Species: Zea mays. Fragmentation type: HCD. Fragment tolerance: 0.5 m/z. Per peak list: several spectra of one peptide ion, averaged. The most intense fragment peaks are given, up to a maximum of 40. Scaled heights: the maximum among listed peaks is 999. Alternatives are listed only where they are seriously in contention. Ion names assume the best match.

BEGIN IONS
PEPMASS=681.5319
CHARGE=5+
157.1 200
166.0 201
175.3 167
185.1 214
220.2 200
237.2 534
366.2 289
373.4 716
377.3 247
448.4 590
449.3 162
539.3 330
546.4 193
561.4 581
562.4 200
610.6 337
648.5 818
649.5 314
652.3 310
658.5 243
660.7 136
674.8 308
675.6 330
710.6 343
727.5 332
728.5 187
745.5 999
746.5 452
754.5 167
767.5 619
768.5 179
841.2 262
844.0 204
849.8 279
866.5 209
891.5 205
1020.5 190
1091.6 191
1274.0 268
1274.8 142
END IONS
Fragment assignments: 175.3 [y1 +R], 377.3 [y3 +TT], 448.4 [y4 +A], 561.4 [y5 +L], 648.5 [y6 +S], 745.5 [y7 +P], 373.4 [y7++], 237.2 [b2 +VH], 366.2 [b3 +E], 754.5 [b6 +FLQ], 891.5 [b7 +H], 1020.5 [b8 +E], 1091.6 [b9 +A], 546.4 [b9++], 610.6 [b10++ +Q], 674.8 [b11++ +E], 710.6 [b12++ +A], 767.5 [b13++ +N], 841.2 [b14++ +F], 1274.0 [b22++], 849.8 [b22+++], 157.1 [y1-H2O], 727.5 [y7-H2O], 220.2 [b2-NH3], 449.3 [y4 M+1], 562.4 [y5 M+1], 649.5 [y6 M+1], 746.5 [y7 M+1]
Best match: VHEFLQHEAQEANFVDIHNGDDIPSLATTR, 99%
Chemical formula: C148H223N43O50
Explained intensity: 79%
Bond coverage: 18 of 29
Order not shown by the fragments: V1-H2, F4-Q6, V15-D22